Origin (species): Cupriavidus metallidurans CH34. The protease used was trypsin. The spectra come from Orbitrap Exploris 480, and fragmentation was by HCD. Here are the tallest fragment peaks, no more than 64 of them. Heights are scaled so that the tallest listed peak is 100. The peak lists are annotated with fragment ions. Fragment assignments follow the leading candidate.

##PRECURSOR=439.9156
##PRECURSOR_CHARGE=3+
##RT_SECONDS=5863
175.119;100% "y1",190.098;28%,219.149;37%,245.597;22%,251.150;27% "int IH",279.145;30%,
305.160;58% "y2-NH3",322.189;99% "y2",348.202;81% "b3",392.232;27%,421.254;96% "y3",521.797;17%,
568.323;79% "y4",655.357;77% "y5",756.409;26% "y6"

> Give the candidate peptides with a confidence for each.
- PIHLTTSFVFR (prob. 99%)

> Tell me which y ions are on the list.
y1, y2, y3, y4, y5 and y6.

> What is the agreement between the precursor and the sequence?
The m/z should be 439.9153 in theory, so the error is +0.7 ppm.

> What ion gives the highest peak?
At m/z 175.119 the ion is y1, which denotes the last residue (R), charge 1+.

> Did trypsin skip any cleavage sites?
No missed cleavages.